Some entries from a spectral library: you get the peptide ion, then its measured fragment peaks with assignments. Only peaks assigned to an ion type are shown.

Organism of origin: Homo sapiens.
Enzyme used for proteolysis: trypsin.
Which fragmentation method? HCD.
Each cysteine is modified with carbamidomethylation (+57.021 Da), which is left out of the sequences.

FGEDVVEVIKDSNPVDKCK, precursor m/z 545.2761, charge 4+
102.055 96 Imm-E
120.081 999 Imm-F
129.103 178 y1-H2O
147.113 48 y1
159.076 67 int(GE-CO)
177.101 56 a2
187.072 70 int(GE)
187.108 121 int(DV-CO)
201.124 109 int(VE-CO)
205.097 124 b2
215.103 56 int(DV)
229.118 74 int(VE)
302.098 118 int(GED)
307.143 69 y2
373.697 94 y6^2
401.167 50 int(GEDV)
435.239 44 y3
550.267 102 y4
595.794 47 y10^2
652.339 57 y11^2
701.873 64 y12^2
702.374 74 y12^2 M+1
746.387 78 y6
757.887 49 y13-NH3^2
766.394 128 y13^2
815.927 122 y14^2
922.975 48 y16^2
Chance of being right: 99%

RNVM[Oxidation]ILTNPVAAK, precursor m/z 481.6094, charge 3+
129.102 835 y1-H2O
130.086 393 y1-NH3
147.113 485 y1
169.133 514 int(PV-CO)
197.128 451 int(PV)
215.139 79 int(LT)
216.098 227 int(TN)
218.150 190 y2
259.130 283 b4^2
268.165 404 int(PVA)
271.152 293 b2
289.187 390 y3
311.171 146 int(NPV)
339.201 177 int(PVAA)
342.224 398 a3
370.219 999 b3
453.259 404 b4-CH4SO
485.308 587 y5
517.255 994 b4
566.340 167 b5-CH4SO
599.349 163 y6
602.344 793 a5
630.338 609 b5
700.398 360 y7
813.486 69 y8
Chance of being right: 99%